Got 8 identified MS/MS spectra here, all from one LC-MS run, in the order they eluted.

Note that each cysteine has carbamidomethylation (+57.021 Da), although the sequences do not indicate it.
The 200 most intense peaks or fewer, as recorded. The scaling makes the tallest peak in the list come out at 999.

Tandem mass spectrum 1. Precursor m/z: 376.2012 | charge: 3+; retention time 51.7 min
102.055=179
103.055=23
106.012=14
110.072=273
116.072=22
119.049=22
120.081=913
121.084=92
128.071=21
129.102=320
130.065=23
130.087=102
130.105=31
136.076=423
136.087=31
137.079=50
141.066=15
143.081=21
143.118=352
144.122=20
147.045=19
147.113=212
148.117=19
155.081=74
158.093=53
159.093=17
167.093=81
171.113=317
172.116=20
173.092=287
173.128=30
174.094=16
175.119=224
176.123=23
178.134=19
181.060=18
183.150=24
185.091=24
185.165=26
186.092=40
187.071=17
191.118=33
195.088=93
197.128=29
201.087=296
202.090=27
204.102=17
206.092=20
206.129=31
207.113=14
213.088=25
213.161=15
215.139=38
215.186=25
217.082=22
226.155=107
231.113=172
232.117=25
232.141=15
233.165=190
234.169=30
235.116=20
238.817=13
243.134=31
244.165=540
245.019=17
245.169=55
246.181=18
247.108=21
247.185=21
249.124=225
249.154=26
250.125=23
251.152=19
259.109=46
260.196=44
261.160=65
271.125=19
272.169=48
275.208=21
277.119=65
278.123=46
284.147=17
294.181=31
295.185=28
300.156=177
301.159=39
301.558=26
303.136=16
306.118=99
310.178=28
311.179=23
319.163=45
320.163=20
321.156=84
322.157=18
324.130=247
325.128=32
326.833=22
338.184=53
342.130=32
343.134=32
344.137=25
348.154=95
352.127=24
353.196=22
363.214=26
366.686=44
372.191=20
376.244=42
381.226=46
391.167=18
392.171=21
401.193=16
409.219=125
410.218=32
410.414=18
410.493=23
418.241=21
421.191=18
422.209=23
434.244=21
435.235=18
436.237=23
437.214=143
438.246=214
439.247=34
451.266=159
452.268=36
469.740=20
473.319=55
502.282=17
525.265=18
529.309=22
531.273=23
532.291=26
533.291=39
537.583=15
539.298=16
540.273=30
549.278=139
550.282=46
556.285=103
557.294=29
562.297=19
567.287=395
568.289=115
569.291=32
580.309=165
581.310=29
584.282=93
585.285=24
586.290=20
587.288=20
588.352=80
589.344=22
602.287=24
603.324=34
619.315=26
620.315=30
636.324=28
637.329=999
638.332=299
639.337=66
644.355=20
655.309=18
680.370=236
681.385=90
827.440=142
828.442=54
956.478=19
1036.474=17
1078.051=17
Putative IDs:
#1 VAEFLEGHPK - 99%
Calculated mass: 1125.5819 Da
Precursor error: -0.1 ppm
From protein: plant cystathionine gamma-synthase (DPMN_106854, A0A9D4K5P1)
Residues whose order the peaks leave open: V1-A2
Matched peaks:
147.113	y1
244.165	y2
381.226	y3
191.118	y3^2+
438.246	y4
567.287	y5
284.147	y5^2+
680.370	y6
827.440	y7
956.478	y8
171.113	b2
300.156	b3
129.102	y1-H2O
130.087	y1-NH3
226.155	y2-H2O
363.214	y3-H2O
549.278	y5-H2O
469.740	y8-H2O^2+
143.118	a2
306.118	int. EGH-H2O
324.130	int. EGH
348.154	int. AEF
437.214	int. LEGH
102.055	immonium E
110.072	immonium H
120.081	immonium F
121.084	immonium F 13C
130.105	y1-H2O 13C
144.122	a2 13C
148.117	y1 13C
172.116	b2 13C
245.169	y2 13C
301.159	b3 13C
439.247	y4 13C
550.282	y5-H2O 13C
568.289	y5 13C
569.291	y5 13C2
828.442	y7 13C

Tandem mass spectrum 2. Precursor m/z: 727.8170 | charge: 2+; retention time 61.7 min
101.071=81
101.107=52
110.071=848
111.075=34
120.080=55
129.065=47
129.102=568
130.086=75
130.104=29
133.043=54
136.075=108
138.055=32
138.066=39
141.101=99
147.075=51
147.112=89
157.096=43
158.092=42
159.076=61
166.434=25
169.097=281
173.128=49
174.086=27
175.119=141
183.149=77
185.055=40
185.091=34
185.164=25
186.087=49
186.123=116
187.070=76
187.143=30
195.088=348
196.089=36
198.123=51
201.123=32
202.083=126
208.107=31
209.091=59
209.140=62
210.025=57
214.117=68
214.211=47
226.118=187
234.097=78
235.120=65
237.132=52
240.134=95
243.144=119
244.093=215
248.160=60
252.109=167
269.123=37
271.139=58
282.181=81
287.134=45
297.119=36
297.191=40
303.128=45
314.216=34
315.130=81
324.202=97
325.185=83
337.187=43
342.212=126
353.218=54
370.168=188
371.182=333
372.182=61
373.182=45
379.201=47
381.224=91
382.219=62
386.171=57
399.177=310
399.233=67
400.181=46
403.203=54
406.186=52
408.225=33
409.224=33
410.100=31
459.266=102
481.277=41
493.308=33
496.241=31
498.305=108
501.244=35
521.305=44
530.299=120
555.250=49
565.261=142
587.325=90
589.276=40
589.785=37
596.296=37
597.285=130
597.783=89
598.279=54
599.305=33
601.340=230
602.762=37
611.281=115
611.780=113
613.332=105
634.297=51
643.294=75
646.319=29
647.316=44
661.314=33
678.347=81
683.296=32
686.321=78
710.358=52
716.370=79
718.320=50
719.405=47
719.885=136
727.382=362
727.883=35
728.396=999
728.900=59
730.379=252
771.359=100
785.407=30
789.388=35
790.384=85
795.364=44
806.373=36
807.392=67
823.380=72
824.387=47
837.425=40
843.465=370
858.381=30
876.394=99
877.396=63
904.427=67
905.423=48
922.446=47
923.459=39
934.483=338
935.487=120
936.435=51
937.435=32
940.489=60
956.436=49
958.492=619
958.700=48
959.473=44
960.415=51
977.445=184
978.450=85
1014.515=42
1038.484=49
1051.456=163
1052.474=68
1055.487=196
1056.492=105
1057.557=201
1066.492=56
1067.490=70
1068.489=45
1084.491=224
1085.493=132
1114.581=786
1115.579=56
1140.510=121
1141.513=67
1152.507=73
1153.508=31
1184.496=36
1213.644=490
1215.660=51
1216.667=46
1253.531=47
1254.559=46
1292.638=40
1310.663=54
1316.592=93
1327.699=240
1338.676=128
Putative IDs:
#1 SNTTDEELGEMTK - 90%
Calculated mass: 1453.6243 Da
Precursor error: -3.3 ppm
Residues whose order the peaks leave open: S1-N2, G9-E10
Matched peaks:
147.112	y1
248.160	y2
379.201	y3
565.261	y5
678.347	y6
807.392	y7
936.435	y8
1051.456	y9
1152.507	y10
202.083	b2
303.128	b3
129.102	y1-H2O
130.086	y1-NH3
661.314	y6-NH3
789.388	y7-H2O
185.055	b2-NH3
386.171	b4-H2O
174.086	a2
101.107	immonium K
130.104	y1-H2O 13C
937.435	y8 13C
1153.508	y10 13C

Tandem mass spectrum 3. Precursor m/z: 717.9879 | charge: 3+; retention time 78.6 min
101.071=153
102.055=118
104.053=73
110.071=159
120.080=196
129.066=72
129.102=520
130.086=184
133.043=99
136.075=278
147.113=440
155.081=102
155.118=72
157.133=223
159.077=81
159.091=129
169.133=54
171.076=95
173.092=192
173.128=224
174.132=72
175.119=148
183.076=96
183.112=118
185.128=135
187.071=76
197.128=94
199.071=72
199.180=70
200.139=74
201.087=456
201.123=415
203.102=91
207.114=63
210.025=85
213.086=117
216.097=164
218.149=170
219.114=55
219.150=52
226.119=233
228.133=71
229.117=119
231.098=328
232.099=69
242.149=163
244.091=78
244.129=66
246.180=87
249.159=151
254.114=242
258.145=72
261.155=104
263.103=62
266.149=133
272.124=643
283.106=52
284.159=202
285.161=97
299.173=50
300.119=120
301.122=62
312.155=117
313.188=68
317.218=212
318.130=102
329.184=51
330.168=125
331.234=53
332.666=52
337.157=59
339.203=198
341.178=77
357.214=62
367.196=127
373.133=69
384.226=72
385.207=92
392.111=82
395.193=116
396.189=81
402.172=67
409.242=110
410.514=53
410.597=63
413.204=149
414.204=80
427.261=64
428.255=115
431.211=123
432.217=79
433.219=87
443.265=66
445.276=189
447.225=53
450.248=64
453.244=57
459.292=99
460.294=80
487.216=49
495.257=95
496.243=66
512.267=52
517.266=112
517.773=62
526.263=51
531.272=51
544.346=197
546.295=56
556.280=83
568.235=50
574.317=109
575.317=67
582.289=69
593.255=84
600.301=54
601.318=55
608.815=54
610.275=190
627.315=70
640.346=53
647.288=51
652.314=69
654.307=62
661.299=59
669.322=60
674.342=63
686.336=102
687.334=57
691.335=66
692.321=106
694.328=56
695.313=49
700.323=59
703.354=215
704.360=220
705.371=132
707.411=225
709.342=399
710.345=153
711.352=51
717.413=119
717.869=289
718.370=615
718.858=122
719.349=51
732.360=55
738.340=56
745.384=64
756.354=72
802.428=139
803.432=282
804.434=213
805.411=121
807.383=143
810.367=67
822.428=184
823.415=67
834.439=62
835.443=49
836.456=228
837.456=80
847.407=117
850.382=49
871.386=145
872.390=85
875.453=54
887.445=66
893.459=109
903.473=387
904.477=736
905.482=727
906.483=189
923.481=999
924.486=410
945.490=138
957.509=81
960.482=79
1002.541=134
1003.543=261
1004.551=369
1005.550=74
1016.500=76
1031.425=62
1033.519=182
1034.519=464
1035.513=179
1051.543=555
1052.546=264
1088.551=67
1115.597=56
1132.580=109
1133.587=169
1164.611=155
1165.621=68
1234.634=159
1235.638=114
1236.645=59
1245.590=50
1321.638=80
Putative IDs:
#1 QAHLCVLANNCDEAM(ox)YVK - 99%
Calculated mass: 2150.9547 Da
Precursor error: -6.0 ppm
From protein: 40S ribosomal protein S12 (DPMN_089879, A0A9D4KXU1)
Residues whose order the peaks leave open: Q1-H3
Matched peaks:
147.113	y1
246.180	y2
409.242	y3
556.280	y4
627.315	y5
756.354	y6
871.386	y7
1031.425	y8
337.157	b3
450.248	b4
610.275	b5
709.342	b6
822.428	b7
893.459	b8
129.102	y1-H2O
130.086	y1-NH3
738.340	y6-H2O
807.383	y7-CH4SO
183.076	b2-NH3
433.219	b4-NH3
593.255	b5-NH3
691.335	b6-H2O
692.321	b6-NH3
875.453	b8-H2O
495.257	b9-H2O^2+
101.071	a1
102.055	immonium E
104.053	immonium M
110.071	immonium H
133.043	immonium C(cam)
136.075	immonium Y
710.345	b6 13C
711.352	b6 13C2
872.390	y7 13C
Probably co-isolated: LSTEVTVEDQLAK, charge 2, m/z 716.88; its peaks: b2 201.123, y2 218.149, y3 331.234, b4 431.211, y4 459.292, y5 574.317, y7 802.428, y8 903.473, y9 1002.541

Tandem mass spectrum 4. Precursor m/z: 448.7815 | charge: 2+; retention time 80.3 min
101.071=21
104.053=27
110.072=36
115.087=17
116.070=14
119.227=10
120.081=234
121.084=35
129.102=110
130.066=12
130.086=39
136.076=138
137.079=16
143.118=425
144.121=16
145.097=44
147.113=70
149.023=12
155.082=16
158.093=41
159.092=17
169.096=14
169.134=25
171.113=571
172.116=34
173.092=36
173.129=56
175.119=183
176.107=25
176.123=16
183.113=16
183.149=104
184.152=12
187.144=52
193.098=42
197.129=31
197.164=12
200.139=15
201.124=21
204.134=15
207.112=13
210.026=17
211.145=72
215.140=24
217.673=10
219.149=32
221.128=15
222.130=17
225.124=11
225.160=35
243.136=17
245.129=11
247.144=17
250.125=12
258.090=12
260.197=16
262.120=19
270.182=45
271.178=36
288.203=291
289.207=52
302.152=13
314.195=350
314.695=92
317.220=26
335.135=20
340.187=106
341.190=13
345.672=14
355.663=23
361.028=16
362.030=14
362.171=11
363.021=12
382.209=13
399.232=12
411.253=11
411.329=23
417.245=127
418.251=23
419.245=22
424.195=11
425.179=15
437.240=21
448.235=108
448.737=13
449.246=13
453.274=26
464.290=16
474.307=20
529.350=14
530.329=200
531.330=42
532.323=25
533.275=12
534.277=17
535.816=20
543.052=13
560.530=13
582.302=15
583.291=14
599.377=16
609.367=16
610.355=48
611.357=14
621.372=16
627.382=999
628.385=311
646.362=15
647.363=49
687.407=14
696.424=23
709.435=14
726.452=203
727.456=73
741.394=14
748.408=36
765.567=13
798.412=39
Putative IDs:
#1 AVVPLEIR - 99%
Calculated mass: 895.5491 Da
Precursor error: -0.7 ppm
From protein: Transcription elongation regulator 1 (DPMN_168083, A0A9D4F001)
Residues whose order the peaks leave open: A1-V2
Matched peaks:
175.119	y1
288.203	y2
417.245	y3
530.329	y4
627.382	y5
314.195	y5^2+
726.452	y6
171.113	b2
270.182	b3
609.367	b6
158.093	y1-NH3
271.178	y2-NH3
399.232	y3-H2O
610.355	y5-NH3
143.118	a2
169.134	int. VP-CO
183.149	int. PL-CO
197.129	int. VP
211.145	int. PL
215.140	int. LE-CO
225.124	int. LE-H2O
243.136	int. LE
340.187	int. PLE
453.274	int. PLEI
144.121	a2 13C
172.116	b2 13C
176.123	y1 13C
184.152	int. PL-CO 13C
289.207	y2 13C
314.695	y5^2+ 13C
341.190	int. PLE 13C
418.251	y3 13C
531.330	y4 13C
611.357	y5-NH3 13C
628.385	y5 13C
727.456	y6 13C

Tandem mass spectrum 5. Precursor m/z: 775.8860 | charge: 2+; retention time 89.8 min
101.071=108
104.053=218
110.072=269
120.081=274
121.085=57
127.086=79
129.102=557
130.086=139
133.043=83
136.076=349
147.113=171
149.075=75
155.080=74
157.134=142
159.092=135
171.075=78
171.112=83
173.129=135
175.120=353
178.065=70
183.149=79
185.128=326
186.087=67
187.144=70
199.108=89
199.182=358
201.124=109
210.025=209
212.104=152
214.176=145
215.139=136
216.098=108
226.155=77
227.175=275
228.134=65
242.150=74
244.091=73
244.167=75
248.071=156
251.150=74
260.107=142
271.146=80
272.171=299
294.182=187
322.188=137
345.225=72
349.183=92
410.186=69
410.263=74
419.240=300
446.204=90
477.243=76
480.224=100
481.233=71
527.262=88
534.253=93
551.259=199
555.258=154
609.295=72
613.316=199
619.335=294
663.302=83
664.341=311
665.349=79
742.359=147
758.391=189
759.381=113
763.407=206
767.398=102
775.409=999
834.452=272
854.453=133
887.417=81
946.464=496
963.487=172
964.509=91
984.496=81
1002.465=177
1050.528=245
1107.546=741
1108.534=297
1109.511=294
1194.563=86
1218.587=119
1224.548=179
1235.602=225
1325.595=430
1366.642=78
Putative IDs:
#1 IAMQGSEAVLAMSSR - 99%
Calculated mass: 1549.7592 Da
Precursor error: -1.2 ppm
From protein: Splicing factor 3B subunit 3 (DPMN_172961, A0A9D4IF30)
Residues whose order the peaks leave open: I1-A2
Matched peaks:
175.120	y1
349.183	y3
480.224	y4
551.259	y5
664.341	y6
763.407	y7
834.452	y8
963.487	y9
1050.528	y10
1107.546	y11
1235.602	y12
1366.642	y13
185.128	b2
887.417	b9
946.464	y9-NH3
1218.587	y12-NH3
609.295	y12-H2O^2+
157.134	a2
101.071	immonium Q
104.053	immonium M
665.349	y6 13C

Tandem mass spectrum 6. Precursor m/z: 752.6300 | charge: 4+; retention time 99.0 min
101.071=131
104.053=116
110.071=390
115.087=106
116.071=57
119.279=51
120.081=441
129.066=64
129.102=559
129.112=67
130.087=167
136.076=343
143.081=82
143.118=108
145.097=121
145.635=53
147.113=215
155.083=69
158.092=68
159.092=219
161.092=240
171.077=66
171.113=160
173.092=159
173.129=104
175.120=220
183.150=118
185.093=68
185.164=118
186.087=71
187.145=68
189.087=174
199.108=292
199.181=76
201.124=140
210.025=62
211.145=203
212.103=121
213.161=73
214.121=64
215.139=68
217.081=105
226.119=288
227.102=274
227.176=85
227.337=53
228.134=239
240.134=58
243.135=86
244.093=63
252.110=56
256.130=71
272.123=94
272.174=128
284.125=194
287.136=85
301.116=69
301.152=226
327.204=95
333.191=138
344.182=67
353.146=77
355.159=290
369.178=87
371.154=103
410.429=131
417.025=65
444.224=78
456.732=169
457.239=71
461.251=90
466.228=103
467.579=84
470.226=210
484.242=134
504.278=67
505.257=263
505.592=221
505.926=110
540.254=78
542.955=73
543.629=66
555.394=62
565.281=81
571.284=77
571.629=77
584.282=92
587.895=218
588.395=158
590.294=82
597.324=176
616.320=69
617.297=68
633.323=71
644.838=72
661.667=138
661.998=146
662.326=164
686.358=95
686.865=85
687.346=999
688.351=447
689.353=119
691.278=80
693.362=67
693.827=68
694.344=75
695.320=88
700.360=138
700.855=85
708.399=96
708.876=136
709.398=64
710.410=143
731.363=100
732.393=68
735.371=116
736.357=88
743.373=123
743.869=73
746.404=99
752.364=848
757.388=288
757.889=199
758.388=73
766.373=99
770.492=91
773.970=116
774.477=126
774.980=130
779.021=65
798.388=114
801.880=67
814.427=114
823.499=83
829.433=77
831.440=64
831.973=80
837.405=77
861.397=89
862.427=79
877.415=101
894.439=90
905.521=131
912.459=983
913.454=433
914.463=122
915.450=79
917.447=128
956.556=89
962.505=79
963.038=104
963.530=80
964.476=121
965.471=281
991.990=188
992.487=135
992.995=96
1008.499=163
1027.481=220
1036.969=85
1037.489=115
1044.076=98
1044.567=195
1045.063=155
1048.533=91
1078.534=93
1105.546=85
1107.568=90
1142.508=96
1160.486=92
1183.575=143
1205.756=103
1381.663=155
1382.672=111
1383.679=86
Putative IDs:
#1 IPEGSIILLHACAHNPTGVDPQPEQWK - 99%
Calculated mass: 3006.5022 Da
Precursor error: -3.7 ppm
From protein: Aspartate aminotransferase (DPMN_173417, A0A9D4E5F0)
Residues whose order the peaks leave open: E3-S5, L9-N15, P16-T17, G18-V19, P21-Q22
Matched peaks:
147.113	y1
333.191	y2
461.251	y3
590.294	y4
687.346	y5
344.182	y5^2+
912.459	y7
456.732	y7^2+
1027.481	y8
1183.575	y10
1381.663	y12
965.471	y26^3+
211.145	b2
484.242	b5
597.324	b6
710.410	b7
823.499	b8
542.955	b15^3+
1048.533	b20^2+
129.102	y1-H2O
130.087	y1-NH3
444.224	y3-NH3
287.136	y4-NH3^2+
798.388	y6-NH3
894.439	y7-H2O
466.228	b5-H2O
183.150	a2
256.130	int. PTG
272.123	int. GVD
284.125	int. PEG
355.159	int. QPE
369.178	int. GVDP
371.154	int. PEGS
470.226	int. PTGVD
101.071	immonium Q
110.071	immonium H
159.092	immonium W
688.351	y5 13C
689.353	y5 13C2
913.454	y7 13C
914.463	y7 13C2
1382.672	y12 13C
1383.679	y12 13C2

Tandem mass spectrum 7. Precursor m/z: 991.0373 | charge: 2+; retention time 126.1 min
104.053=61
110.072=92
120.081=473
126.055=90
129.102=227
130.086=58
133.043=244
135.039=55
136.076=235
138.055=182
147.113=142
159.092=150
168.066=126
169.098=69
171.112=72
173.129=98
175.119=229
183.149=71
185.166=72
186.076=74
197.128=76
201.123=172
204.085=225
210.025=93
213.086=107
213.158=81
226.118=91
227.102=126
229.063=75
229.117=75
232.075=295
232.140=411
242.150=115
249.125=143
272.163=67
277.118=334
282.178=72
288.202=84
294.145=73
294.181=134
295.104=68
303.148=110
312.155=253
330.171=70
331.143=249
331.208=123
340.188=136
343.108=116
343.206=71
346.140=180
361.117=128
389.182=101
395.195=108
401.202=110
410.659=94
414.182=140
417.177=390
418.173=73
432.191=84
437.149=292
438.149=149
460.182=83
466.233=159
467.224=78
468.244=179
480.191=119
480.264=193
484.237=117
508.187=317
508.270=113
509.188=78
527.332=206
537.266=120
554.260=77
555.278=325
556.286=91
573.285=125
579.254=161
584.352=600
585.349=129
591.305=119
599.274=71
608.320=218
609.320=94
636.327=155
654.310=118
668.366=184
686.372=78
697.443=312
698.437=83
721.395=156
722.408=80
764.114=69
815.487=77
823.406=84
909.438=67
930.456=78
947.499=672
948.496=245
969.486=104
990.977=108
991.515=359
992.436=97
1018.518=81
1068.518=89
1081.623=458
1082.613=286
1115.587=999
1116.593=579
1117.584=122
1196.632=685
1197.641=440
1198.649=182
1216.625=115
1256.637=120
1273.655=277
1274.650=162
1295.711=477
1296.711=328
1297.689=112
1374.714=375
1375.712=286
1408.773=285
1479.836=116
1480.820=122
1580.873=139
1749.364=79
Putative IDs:
#1 ETVATALVDGNNVLGPVVGR - 99%
Calculated mass: 1980.0640 Da
Precursor error: -2.0 ppm
From protein: Malate dehydrogenase (DPMN_194570, A0A9D3Y5U9)
Residues whose order the peaks leave open: E1-V3, G10-V13, P16-V17
Matched peaks:
175.119	y1
232.140	y2
331.208	y3
527.332	y5
584.352	y6
697.443	y7
1081.623	y11
1196.632	y12
1295.711	y13
1408.773	y14
1479.836	y15
1580.873	y16
330.171	b3
401.202	b4
573.285	b6
686.372	b7
213.086	b2-H2O
312.155	b3-H2O
484.237	b5-H2O
555.278	b6-H2O
668.366	b7-H2O
272.163	int. TVA
556.286	b6-H2O 13C
1197.641	y12 13C
1198.649	y12 13C2
1296.711	y13 13C

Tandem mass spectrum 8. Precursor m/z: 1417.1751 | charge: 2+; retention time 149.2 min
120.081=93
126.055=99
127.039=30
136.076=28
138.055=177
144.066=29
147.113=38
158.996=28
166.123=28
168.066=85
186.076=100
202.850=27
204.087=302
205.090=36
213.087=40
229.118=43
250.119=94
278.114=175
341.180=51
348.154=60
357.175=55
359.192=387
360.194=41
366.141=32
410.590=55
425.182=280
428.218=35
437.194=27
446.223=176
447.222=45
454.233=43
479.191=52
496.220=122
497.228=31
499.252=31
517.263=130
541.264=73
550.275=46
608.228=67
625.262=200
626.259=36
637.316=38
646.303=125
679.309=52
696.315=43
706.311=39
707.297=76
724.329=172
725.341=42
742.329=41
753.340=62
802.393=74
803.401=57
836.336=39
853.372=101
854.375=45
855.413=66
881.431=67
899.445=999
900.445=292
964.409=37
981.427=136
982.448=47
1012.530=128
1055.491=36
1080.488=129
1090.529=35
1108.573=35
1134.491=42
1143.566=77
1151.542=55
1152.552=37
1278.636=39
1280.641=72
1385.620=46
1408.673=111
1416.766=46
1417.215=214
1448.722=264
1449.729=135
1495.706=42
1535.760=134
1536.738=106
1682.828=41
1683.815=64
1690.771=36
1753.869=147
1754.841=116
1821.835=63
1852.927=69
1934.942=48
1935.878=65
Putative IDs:
#1 NYFAEVEQVAFSPAHMIPGVEASPDK - 99%
Calculated mass: 2832.3429 Da
Precursor error: -2.6 ppm
From protein: Catalase (DPMN_042143, A0A9D4HWP6)
Residues whose order the peaks leave open: N1-Y2, P13-A14, G19-V20, P24-D25
Matched peaks:
147.113	y1
359.192	y3
446.223	y4
517.263	y5
646.303	y6
802.393	y8
899.445	y9
1012.530	y10
1143.566	y11
1280.641	y12
1448.722	y14
1535.760	y15
1682.828	y16
1753.869	y17
1852.927	y18
1278.636	y24^2+
278.114	b2
425.182	b3
496.220	b4
625.262	b5
724.329	b6
853.372	b7
981.427	b8
1080.488	b9
1151.542	b10
1385.620	b12
1690.771	b15
1821.835	b16
1934.942	b17
341.180	y3-H2O
428.218	y4-H2O
499.252	y5-H2O
881.431	y9-H2O
479.191	b4-NH3
608.228	b5-NH3
706.311	b6-H2O
707.297	b6-NH3
836.336	b7-NH3
964.409	b8-NH3
1134.491	b10-NH3
250.119	a2
1408.673	precursor-NH3^2+
213.087	int. PD
229.118	int. EV
348.154	int. FAE
357.175	int. VEQ
437.194	int. PAHM
447.222	int. FAEV
454.233	int. PGVEA
541.264	int. PGVEAS
120.081	immonium F
136.076	immonium Y
360.194	y3 13C
497.228	b4 13C
803.401	y8 13C
854.375	b7 13C
900.445	y9 13C
1152.552	b10 13C
1449.729	y14 13C

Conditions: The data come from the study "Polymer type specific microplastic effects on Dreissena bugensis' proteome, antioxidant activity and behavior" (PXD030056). The origin of the sample is Dreissena rostriformis bugensis. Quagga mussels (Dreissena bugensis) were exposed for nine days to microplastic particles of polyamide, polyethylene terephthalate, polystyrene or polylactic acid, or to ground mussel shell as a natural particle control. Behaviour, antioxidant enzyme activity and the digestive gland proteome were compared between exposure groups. Sample conditions: material: digestive gland. The protease used was trypsin. Note that the instrument was Q Exactive HF-X.